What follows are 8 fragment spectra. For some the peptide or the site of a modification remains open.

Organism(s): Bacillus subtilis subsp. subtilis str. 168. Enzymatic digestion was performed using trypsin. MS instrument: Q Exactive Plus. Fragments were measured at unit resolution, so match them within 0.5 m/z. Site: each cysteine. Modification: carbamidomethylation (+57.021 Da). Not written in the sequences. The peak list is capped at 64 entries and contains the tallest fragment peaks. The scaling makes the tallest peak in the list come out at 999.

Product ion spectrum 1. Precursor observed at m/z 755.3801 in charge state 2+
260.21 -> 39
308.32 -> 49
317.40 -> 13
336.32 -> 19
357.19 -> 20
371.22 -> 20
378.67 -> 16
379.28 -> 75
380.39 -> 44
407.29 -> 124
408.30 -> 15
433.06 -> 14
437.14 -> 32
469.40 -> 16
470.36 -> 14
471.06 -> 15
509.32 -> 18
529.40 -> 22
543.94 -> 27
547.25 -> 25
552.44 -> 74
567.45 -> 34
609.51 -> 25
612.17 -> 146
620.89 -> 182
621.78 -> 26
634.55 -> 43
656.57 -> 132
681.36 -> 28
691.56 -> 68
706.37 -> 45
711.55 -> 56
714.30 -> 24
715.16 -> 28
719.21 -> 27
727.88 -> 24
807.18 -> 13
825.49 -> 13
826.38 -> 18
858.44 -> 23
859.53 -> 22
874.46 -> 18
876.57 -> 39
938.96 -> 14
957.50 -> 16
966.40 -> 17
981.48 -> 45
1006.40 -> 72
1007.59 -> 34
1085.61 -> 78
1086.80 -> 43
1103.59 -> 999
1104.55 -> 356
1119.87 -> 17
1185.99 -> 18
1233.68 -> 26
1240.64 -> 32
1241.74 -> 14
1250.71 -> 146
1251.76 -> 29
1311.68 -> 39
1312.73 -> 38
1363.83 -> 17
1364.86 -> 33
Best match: VVAHPNEQ[Deamidated]SGTELK (likely) or VVAHPN[Deamidated]EQSGTELK (long shot)
Assignments (best match):
| m/z | ion |
|---|---|
| 260.21 | y2 |
| 371.22 | y3-H2O |
| 379.28 | a4 |
| 407.29 | b4 |
| 408.30 | b4 iso1 |
| 529.40 | y5-H2O |
| 547.25 | y5 |
| 612.17 | y11-H2O²⁺ |
| 620.89 | y11²⁺ |
| 634.55 | y6 |
| 656.57 | y12²⁺ |
| 858.44 | b8-H2O |
| 876.57 | b8 |
| 1006.40 | y9 |
| 1007.59 | y9 iso1 |
| 1085.61 | y10-H2O |
| 1086.80 | y10-H2O iso1 |
| 1103.59 | y10 |
| 1104.55 | y10 iso1 |
| 1233.68 | b12-NH3 |
| 1240.64 | y11 |
| 1241.74 | y11 iso1 |
| 1250.71 | b12 |
| 1251.76 | b12 iso1 |
| 1311.68 | y12 |
| 1312.73 | y12 iso1 |

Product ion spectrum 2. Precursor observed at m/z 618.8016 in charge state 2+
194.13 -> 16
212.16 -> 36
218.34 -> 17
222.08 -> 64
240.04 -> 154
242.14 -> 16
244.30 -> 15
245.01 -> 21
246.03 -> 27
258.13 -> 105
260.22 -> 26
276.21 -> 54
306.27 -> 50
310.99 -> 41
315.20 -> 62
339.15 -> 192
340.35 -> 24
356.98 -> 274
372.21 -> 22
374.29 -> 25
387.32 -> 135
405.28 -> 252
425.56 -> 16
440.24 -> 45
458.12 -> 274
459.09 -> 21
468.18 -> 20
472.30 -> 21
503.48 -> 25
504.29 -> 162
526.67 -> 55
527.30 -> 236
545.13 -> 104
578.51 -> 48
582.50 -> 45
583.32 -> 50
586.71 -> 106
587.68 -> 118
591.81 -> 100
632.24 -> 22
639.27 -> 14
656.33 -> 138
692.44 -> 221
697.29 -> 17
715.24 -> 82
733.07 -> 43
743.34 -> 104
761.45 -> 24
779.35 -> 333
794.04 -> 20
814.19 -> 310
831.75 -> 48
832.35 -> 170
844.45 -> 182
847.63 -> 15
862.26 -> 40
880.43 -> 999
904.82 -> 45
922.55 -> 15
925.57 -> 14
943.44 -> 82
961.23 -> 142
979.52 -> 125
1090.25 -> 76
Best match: [Formyl]-AGTVTSSTVEEK (very likely)
Assignments:
| m/z | ion |
|---|---|
| 240.04 | b3-H2O |
| 258.13 | b3 |
| 276.21 | y2 |
| 339.15 | b4-H2O |
| 356.98 | b4 |
| 387.32 | y3-H2O |
| 405.28 | y3 |
| 440.24 | b5-H2O |
| 458.12 | b5 |
| 459.09 | b5 iso1 |
| 504.29 | y4 |
| 527.30 | b6-H2O |
| 545.13 | b6 |
| 632.24 | b7 |
| 692.44 | y6 |
| 715.24 | b8-H2O |
| 761.45 | y7-H2O |
| 779.35 | y7 |
| 814.19 | b9-H2O |
| 832.35 | b9 |
| 862.26 | y8-H2O |
| 880.43 | y8 |
| 943.44 | b10-H2O |
| 979.52 | y9 |

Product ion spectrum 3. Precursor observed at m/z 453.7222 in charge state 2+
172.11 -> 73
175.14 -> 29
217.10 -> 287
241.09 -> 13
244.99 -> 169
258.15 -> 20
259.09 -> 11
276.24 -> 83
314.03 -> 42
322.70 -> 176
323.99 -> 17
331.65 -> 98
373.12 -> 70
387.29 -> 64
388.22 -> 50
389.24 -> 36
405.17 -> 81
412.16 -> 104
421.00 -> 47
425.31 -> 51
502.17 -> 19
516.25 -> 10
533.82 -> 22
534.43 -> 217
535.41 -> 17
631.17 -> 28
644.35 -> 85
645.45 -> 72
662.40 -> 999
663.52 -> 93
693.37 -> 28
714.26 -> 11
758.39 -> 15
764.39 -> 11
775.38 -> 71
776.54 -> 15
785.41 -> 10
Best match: MIQQ[Deamidated]ETR (near certain)
Assignments:
| m/z | ion |
|---|---|
| 175.14 | y1 |
| 217.10 | a2 |
| 244.99 | b2 |
| 276.24 | y2 |
| 322.70 | y5-H2O²⁺ |
| 331.65 | y5²⁺ |
| 373.12 | b3 |
| 387.29 | y3-H2O |
| 405.17 | y3 |
| 502.17 | b4 |
| 534.43 | y4 |
| 535.41 | y4 iso1 |
| 631.17 | b5 |
| 644.35 | y5-H2O |
| 662.40 | y5 |
| 663.52 | y5 iso1 |
| 775.38 | y6 |
| 776.54 | y6 iso1 |

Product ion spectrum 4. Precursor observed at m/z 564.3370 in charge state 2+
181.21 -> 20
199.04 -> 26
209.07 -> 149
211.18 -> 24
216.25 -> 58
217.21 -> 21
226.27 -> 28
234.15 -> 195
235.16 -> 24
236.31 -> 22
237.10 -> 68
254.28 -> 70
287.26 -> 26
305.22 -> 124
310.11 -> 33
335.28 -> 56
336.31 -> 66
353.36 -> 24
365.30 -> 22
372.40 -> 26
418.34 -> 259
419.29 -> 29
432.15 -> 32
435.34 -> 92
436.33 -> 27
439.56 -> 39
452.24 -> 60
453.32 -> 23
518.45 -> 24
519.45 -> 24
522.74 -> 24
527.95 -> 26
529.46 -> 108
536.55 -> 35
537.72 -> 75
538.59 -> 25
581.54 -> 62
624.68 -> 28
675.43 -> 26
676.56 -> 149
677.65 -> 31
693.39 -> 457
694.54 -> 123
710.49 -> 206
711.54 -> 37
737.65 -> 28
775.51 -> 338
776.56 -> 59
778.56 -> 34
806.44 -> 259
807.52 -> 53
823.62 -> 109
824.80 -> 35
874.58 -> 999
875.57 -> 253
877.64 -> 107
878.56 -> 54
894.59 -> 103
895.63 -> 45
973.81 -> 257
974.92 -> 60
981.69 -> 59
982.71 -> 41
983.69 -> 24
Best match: [Delta:H(2)C(2)]-KVVVEEIASK (very likely)
Assignments:
| m/z | ion |
|---|---|
| 216.25 | y2-H2O |
| 226.27 | a2 |
| 234.15 | y2 |
| 254.28 | b2 |
| 287.26 | y3-H2O |
| 305.22 | y3 |
| 335.28 | b3-H2O |
| 336.31 | b3-NH3 |
| 353.36 | b3 |
| 418.34 | y4 |
| 419.29 | y4 iso1 |
| 435.34 | b4-NH3 |
| 436.33 | b4-NH3 iso1 |
| 529.46 | y5-H2O |
| 581.54 | b5 |
| 676.56 | y6 |
| 677.65 | y6 iso1 |
| 693.39 | b6-NH3 |
| 694.54 | b6-NH3 iso1 |
| 710.49 | b6 |
| 711.54 | b6 iso1 |
| 775.51 | y7 |
| 776.56 | y7 iso1 |
| 823.62 | b7 |
| 824.80 | b7 iso1 |
| 874.58 | y8 |
| 875.57 | y8 iso1 |
| 877.64 | b8-NH3 |
| 878.56 | b8-NH3 iso1 |
| 894.59 | b8 |
| 895.63 | b8 iso1 |
| 973.81 | y9 |
| 974.92 | y9 iso1 |
| 981.69 | b9 |
| 982.71 | b9 iso1 |

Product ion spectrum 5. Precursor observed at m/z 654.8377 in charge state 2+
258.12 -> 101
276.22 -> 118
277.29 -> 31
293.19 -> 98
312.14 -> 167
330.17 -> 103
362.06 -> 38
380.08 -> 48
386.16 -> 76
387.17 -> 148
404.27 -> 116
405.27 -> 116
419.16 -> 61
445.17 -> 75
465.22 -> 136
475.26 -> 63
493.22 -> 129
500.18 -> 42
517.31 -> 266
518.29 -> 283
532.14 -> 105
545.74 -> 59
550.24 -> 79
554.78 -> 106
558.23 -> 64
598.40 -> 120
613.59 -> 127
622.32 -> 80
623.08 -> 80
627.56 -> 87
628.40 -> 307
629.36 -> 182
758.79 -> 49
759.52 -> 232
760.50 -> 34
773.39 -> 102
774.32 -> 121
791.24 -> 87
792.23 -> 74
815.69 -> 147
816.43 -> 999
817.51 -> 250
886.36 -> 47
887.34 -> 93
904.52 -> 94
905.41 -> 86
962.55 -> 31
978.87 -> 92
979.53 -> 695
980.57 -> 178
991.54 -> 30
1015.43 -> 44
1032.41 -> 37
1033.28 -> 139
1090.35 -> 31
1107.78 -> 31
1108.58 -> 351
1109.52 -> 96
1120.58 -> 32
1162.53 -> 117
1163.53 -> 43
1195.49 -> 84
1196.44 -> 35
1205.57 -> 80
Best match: LSEYGLQLQ[Deamidated]EK (very likely)
Assignments:
| m/z | ion |
|---|---|
| 258.12 | y2-H2O |
| 276.22 | y2 |
| 312.14 | b3-H2O |
| 330.17 | b3 |
| 387.17 | y3-H2O |
| 405.27 | y3 |
| 465.22 | a4 |
| 475.26 | b4-H2O |
| 493.22 | b4 |
| 518.29 | y4 |
| 545.74 | y9-H2O²⁺ |
| 550.24 | b5 |
| 554.78 | y9²⁺ |
| 598.40 | y10²⁺ |
| 759.52 | y6 |
| 760.50 | y6 iso1 |
| 773.39 | b7-H2O |
| 774.32 | b7-NH3 |
| 816.43 | y7 |
| 817.51 | y7 iso1 |
| 904.52 | b8 |
| 962.55 | y8-NH3 |
| 979.53 | y8 |
| 980.57 | y8 iso1 |
| 1015.43 | b9-H2O |
| 1108.58 | y9 |
| 1109.52 | y9 iso1 |
| 1162.53 | b10 |
| 1163.53 | b10 iso1 |
| 1195.49 | y10 |
| 1196.44 | y10 iso1 |

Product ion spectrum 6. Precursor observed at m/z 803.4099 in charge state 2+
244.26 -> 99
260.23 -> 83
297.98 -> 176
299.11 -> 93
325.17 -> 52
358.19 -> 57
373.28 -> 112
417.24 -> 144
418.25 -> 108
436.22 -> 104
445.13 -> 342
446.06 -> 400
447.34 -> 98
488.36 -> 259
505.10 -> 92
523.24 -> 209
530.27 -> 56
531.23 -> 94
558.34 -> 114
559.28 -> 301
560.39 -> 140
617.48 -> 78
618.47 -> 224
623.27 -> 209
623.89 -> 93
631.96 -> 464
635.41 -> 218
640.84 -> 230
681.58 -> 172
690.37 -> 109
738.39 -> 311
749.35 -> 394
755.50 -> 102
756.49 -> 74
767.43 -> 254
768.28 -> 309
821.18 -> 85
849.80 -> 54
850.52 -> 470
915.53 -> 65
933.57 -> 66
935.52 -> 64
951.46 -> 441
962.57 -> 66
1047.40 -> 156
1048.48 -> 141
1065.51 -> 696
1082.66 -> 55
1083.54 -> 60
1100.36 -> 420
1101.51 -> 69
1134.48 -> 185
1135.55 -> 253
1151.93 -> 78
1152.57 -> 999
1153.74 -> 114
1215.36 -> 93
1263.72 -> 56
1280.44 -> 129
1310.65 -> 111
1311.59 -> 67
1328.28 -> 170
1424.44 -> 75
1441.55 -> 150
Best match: Q[Deamidated]PVQSNTTNFDILK (near certain)
Assignments:
| m/z | ion |
|---|---|
| 260.23 | y2 |
| 373.28 | y3 |
| 436.22 | b4-H2O |
| 488.36 | y4 |
| 523.24 | b5-H2O |
| 617.48 | y5-H2O |
| 631.96 | y11-H2O²⁺ |
| 635.41 | y5 |
| 640.84 | y11²⁺ |
| 681.58 | y12-H2O²⁺ |
| 690.37 | y12²⁺ |
| 749.35 | y6 |
| 850.52 | y7 |
| 933.57 | y8-H2O |
| 951.46 | y8 |
| 1065.51 | y9 |
| 1134.48 | y10-H2O |
| 1135.55 | y10-NH3 |
| 1152.57 | y10 |
| 1153.74 | y10 iso1 |
| 1263.72 | y11-NH3 |

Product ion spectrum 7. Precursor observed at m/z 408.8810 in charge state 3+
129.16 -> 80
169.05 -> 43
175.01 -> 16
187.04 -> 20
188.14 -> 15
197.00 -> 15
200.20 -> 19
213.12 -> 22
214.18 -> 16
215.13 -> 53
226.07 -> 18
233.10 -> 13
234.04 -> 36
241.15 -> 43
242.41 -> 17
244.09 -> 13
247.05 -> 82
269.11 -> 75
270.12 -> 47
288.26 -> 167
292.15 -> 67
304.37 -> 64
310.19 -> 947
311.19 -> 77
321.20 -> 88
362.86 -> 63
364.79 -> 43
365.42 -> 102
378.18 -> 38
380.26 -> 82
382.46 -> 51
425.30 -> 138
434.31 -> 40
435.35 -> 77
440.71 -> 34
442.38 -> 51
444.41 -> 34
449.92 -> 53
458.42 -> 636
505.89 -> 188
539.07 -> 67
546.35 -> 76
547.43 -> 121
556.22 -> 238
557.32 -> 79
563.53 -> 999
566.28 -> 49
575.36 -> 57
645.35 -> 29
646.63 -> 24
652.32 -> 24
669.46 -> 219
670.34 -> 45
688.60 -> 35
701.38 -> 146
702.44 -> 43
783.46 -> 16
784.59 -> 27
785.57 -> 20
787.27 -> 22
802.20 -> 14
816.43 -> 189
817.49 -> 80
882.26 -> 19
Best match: VDKVNIMN[Deamidated]YK (near certain)
Assignments:
| m/z | ion |
|---|---|
| 129.16 | y1-H2O |
| 215.13 | b2 |
| 310.19 | y2 |
| 425.30 | y3 |
| 442.38 | b4 |
| 458.42 | b8²⁺ |
| 505.89 | y8²⁺ |
| 556.22 | y4 or b5 |
| 563.53 | y9²⁺ |
| 669.46 | b6 or y5 |

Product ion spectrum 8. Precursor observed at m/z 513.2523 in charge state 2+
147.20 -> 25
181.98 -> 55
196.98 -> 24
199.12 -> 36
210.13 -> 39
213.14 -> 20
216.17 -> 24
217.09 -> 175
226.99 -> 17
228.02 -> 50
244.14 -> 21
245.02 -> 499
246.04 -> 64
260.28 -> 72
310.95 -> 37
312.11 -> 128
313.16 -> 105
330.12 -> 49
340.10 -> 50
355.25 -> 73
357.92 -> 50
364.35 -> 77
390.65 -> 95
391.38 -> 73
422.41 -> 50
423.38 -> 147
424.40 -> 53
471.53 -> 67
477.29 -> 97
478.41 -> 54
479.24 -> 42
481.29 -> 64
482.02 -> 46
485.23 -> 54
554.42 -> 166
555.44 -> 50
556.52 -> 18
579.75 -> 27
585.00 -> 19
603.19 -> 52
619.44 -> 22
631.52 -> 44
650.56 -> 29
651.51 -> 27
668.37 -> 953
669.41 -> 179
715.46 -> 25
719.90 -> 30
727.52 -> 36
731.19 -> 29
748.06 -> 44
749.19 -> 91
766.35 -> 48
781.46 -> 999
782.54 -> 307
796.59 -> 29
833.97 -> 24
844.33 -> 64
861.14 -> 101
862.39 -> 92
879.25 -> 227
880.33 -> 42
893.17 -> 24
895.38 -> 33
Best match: N[Deamidated]EINMYIK (very likely)
Assignments:
| m/z | ion |
|---|---|
| 147.20 | y1 |
| 217.09 | a2 |
| 226.99 | b2-H2O |
| 228.02 | b2-NH3 |
| 245.02 | b2 |
| 260.28 | y2 |
| 330.12 | a3 |
| 340.10 | b3-H2O |
| 423.38 | y3 |
| 424.40 | y3 iso1 |
| 554.42 | y4 |
| 555.44 | y4 iso1 |
| 603.19 | b5 |
| 668.37 | y5 |
| 669.41 | y5 iso1 |
| 749.19 | b6-NH3 |
| 766.35 | b6 |
| 781.46 | y6 |
| 782.54 | y6 iso1 |
| 879.25 | b7 |
| 880.33 | b7 iso1 |